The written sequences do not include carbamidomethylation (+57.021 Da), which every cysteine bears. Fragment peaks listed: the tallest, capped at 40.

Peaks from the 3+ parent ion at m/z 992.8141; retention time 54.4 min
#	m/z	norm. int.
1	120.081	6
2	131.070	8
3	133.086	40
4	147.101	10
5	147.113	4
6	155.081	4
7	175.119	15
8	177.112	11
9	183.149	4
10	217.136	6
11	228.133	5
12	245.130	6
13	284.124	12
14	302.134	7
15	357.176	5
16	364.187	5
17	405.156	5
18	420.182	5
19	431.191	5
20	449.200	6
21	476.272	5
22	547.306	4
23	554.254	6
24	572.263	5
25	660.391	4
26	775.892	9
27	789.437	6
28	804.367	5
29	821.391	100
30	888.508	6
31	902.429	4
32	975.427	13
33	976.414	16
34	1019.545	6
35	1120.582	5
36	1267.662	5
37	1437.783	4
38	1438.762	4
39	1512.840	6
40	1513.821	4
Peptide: LMEGNDTGPINIGNPGEFTMVELAETVK
P(correct): 0.90
Error: -1.7 ppm; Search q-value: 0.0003; Protein: UDP-glucuronic acid decarboxylase 3 (UXS3, Q9FIE8); Organism: Arabidopsis thaliana; Residues the ladder does not order: L1-M2, E3-G4, N5-N14, P15-E17, E25-V27
Annotated peaks: 147.113 = y1, 476.272 = y4, 547.306 = y5, 660.391 = y6, 789.437 = y7, 888.508 = y8, 1019.545 = y9, 1120.582 = y10, 1267.662 = y11, 775.892 = y14 2+, 245.130 = b2, 431.191 = b4, 217.136 = a2, 120.081 = Imm-F

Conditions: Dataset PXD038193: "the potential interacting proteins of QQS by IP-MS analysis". The sample material stems from Arabidopsis thaliana. Conditions of this sample: material: anthers; time: flower stage 12-15; genotype: QQS overexpression (35S:QQS-Flag); extract: anti-FLAG immunoprecipitation. Proteins were subjected to digestion with trypsin. Spectra from LTQ, fragmentation method HCD.